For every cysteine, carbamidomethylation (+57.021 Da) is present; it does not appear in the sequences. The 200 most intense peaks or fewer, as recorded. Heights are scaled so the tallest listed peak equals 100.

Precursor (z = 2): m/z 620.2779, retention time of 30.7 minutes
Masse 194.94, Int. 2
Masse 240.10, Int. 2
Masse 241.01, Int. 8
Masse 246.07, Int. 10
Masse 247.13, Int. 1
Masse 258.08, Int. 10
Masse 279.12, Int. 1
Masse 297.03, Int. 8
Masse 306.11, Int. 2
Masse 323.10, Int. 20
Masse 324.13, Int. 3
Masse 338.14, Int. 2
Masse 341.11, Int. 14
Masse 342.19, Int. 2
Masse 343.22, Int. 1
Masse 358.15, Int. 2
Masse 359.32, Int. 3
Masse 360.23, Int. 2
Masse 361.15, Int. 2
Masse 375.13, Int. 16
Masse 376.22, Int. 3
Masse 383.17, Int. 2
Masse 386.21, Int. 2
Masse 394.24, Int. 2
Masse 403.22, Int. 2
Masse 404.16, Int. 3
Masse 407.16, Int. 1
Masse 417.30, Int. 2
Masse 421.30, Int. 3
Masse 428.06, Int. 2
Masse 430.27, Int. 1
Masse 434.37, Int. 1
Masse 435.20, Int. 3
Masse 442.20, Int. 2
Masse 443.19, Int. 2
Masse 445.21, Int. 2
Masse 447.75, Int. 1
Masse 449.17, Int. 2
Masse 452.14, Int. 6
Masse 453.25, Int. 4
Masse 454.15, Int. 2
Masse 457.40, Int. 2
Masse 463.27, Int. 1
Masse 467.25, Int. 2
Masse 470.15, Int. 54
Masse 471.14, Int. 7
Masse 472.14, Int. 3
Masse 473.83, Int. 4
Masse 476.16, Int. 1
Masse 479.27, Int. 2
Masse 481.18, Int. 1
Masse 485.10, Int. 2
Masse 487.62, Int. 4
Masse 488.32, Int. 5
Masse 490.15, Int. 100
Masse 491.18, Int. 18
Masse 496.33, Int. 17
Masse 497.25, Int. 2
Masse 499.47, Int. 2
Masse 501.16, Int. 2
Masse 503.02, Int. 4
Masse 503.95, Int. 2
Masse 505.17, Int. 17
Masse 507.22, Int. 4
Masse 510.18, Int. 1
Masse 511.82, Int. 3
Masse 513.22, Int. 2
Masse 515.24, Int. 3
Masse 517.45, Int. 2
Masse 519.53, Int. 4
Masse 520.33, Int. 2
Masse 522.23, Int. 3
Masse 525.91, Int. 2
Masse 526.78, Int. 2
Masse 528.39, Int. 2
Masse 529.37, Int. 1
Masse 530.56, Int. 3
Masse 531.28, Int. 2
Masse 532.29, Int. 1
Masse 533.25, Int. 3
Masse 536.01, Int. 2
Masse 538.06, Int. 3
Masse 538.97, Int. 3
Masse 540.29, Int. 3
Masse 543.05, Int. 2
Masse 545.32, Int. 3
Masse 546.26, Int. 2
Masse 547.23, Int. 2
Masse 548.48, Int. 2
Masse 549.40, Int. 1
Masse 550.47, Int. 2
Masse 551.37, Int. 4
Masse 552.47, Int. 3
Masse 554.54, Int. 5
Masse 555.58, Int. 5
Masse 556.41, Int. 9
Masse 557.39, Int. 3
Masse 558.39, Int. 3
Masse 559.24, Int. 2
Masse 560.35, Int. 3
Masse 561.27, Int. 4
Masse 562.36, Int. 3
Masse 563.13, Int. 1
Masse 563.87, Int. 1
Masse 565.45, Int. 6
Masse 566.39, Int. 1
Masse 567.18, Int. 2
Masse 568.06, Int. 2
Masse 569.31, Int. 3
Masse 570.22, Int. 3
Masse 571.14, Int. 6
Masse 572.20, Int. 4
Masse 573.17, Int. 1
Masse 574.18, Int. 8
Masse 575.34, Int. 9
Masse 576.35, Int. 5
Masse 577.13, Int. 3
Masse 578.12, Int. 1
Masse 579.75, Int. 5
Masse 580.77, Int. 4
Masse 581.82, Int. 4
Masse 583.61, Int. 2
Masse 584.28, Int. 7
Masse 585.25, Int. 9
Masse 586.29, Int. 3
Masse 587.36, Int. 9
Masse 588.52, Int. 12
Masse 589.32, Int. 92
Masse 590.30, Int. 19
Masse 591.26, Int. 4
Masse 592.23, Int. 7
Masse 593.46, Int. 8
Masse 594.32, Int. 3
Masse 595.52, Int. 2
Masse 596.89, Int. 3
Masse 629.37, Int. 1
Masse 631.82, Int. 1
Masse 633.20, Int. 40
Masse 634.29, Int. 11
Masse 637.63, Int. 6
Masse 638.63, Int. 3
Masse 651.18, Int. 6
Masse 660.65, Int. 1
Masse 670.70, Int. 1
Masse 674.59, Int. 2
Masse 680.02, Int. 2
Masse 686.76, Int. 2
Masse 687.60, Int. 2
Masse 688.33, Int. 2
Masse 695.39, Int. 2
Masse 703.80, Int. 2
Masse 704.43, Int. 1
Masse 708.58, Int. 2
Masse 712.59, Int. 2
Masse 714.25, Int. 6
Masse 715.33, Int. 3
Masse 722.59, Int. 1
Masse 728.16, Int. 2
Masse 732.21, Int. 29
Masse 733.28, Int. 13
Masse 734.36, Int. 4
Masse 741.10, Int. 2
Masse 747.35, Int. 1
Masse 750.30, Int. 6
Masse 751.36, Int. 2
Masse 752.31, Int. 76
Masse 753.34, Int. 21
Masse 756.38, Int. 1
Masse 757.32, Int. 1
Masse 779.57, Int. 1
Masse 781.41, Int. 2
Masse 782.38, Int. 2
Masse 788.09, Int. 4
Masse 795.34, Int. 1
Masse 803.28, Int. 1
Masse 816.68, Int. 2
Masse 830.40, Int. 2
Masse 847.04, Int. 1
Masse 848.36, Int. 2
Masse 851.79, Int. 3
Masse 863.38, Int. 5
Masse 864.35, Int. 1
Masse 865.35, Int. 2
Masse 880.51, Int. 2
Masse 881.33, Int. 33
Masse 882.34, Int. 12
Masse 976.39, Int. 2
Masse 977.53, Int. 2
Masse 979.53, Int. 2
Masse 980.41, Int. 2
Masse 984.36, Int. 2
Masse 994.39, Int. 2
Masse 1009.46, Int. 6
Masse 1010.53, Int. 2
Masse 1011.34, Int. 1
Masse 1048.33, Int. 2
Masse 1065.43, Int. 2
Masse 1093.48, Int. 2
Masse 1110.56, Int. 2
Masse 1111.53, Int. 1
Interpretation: ETQEYVDEAR
Posterior probability: 99%
Modifications: none | Calculated monoisotopic mass: 1238.5415 Da | Precursor mass error: -0.2 ppm | Intensity explained: 54% | Bonds covered: 7 of 9 | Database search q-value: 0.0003 | From protein: Uncharacterized protein (TCDM_01567, V5BYJ2) | Taxon: Trypanosoma cruzi | Observed mass: 1238.541 Da
Peak identities:
m/z 490.15: y4
m/z 589.32: y5
m/z 752.31: y6
m/z 470.15: b4-H2O
m/z 633.20: b5-H2O
m/z 881.33: y7
m/z 732.21: b6-H2O
m/z 753.34: y6 13C
m/z 590.30: y5 13C
m/z 491.18: y4 13C
m/z 505.17: y8++
m/z 496.33: y8-H2O++
m/z 375.13: y3
m/z 341.11: b3-H2O
m/z 882.34: y7 13C
m/z 634.29: b5-H2O 13C
m/z 246.07: y2
m/z 750.30: b6
m/z 651.18: b5
m/z 1009.46: y8
m/z 376.22: y3 13C
m/z 751.36: b6 13C
m/z 976.39: b8-H2O
m/z 848.36: b7-NH3
m/z 1010.53: y8 13C

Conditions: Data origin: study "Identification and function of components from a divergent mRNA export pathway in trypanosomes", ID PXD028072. Sample source (organism): Trypanosoma cruzi Dm28c. Recorded for this sample: strain: Dm28c; treatment: pull-down bait TcSub2. Enzyme used for proteolysis: trypsin. Acquired on LTQ Orbitrap XL ETD. Fragments were measured at unit resolution, so match them within 0.5 m/z.